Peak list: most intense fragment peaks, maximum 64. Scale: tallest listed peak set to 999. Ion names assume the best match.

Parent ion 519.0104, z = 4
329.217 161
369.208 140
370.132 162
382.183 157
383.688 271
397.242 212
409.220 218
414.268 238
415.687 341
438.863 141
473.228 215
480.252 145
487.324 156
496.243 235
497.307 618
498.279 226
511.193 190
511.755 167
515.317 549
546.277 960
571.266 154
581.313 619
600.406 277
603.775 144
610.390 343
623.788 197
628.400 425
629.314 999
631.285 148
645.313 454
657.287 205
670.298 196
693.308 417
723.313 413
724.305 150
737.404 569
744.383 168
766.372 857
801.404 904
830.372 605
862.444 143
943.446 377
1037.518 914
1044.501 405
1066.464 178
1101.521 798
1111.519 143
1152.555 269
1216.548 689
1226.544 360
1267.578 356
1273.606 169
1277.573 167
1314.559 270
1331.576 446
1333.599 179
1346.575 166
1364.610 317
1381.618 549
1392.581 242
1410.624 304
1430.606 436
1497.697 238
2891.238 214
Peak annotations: 629.314: y5-CH4SO, 546.277: y4, 1037.518: y9-CH4SO, 766.372: y6-CH4SO, 1101.521: y9, 1216.548: y10, 497.307: b5-H2O, 830.372: y6, 515.317: b5, 1381.618: y12-CH4SO, 1331.576: y11, 628.400: b6, 693.308: y5, 723.313: y12++, 1044.501: y8, 943.446: y7, 1267.578: y11-CH4SO, 610.390: b6-H2O, 415.687: y6++, 600.406: a6, 383.688: y6-CH4SO++, 1314.559: y11-NH3, 1152.555: y10-CH4SO, 414.268: b4, 409.220: y3, 397.242: b4-NH3, 657.287: y11-H2O++, 487.324: a5
Proposed peptide: KVSVTINDDGTLHM[+15.9949]HFSR
Confidence: very high, 99%
Lower-ranked matches: none
Elemental formula: C88H141N27O29S
Monoisotopic mass: 2072.0109 Da
Intensity explained: 60%
Bond coverage: 12 of 17
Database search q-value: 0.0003
Measured neutral mass: 2072.012 Da

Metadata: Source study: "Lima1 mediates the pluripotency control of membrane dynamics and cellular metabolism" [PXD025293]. The biological material was derived from Mus musculus. Sample conditions: treatment: proximity-dependent biotinylation of Lima1 interactors; extract: anti-biotin antibody enrichment of biotinylated peptides. The protease here was trypsin. Recorded on timsTOF Pro. Multiply charged fragments may be listed at their singly charged m/z, since the data were charge-deconvoluted.